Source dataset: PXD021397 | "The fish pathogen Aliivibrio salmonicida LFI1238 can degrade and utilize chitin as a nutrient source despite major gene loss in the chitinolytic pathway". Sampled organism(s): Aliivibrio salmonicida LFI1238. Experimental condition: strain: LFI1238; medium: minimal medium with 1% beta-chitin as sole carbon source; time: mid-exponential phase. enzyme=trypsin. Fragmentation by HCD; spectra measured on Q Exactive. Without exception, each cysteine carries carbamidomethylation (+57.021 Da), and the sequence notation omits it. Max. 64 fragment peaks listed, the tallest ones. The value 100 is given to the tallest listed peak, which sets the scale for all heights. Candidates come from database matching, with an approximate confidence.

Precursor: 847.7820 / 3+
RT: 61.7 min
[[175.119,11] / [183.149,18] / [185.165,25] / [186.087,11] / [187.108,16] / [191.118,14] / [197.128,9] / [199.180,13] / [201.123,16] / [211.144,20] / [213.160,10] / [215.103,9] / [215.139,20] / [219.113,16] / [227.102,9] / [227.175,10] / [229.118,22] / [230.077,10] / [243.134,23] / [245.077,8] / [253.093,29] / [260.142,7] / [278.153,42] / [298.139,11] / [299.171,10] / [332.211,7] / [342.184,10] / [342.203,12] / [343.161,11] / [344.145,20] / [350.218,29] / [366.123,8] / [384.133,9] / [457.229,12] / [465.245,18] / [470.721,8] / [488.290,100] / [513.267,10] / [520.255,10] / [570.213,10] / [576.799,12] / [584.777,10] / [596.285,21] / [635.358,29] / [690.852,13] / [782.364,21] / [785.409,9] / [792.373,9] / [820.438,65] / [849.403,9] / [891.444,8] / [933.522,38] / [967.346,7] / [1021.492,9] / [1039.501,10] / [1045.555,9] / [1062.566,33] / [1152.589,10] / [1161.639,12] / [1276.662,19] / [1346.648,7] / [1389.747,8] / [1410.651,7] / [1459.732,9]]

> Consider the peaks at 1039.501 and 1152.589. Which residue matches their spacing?
A gap of 113.088 fits leucine or isoleucine (L/I), residue mass 113.084.

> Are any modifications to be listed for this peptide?
Negative.

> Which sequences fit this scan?
LVHDMWKELLDVELGQFPIMK [99%]

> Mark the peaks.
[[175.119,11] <n/a> / [183.149,18] <int(PI-28)> / [185.165,25] <a2> / [186.087,11] <int(GQ)> / [187.108,16] <int(DV-28)> / [191.118,14] <n/a> / [197.128,9] <n/a> / [199.180,13] <int(LL-28)> / [201.123,16] <int(LD-28)> / [211.144,20] <int(PI)> / [213.160,10] <b2> / [215.103,9] <int(DV)> / [215.139,20] <int(EL-28)> / [219.113,16] <n/a> / [227.102,9] <n/a> / [227.175,10] <int(LL)> / [229.118,22] <int(LD)> / [230.077,10] <n/a> / [243.134,23] <int(EL)> / [245.077,8] <n/a> / [253.093,29] <int(HD)> / [260.142,7] <y2-18> / [278.153,42] <y2> / [298.139,11] <n/a> / [299.171,10] <int(LGQ)> / [332.211,7] <b3-18> / [342.184,10] <int(PIM)> / [342.203,12] <int(LLD)> / [343.161,11] <n/a> / [344.145,20] <int(DVE)> / [350.218,29] <b3> / [366.123,8] <n/a> / [384.133,9] <int(HDM)> / [457.229,12] <int(LDVE)> / [465.245,18] <b4> / [470.721,8] <n/a> / [488.290,100] <y4> / [513.267,10] <n/a> / [520.255,10] <b8^2> / [570.213,10] <int(HDMW)> / [576.799,12] <b9^2> / [584.777,10] <n/a> / [596.285,21] <b5> / [635.358,29] <y5> / [690.852,13] <b11^2> / [782.364,21] <b6> / [785.409,9] <n/a> / [792.373,9] <n/a> / [820.438,65] <y7> / [849.403,9] <n/a> / [891.444,8] <n/a> / [933.522,38] <y8> / [967.346,7] <n/a> / [1021.492,9] <b8-18> / [1039.501,10] <b8> / [1045.555,9] <n/a> / [1062.566,33] <y9> / [1152.589,10] <b9> / [1161.639,12] <y10> / [1276.662,19] <y11> / [1346.648,7] <n/a> / [1389.747,8] <y12> / [1410.651,7] <n/a> / [1459.732,9] <n/a>]

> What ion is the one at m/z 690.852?
The identity of the m/z 690.852 peak is b11^2: the first 11 residues (LVHDMWKELLD), charge 2+.

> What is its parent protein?
Aspartate--tRNA ligase (aspS, B6EGJ1), residues 251 to 271.

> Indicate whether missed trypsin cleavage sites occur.
It contains 1, located after K7.

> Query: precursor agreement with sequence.
Theoretical m/z 847.7797; mass error +2.8 ppm.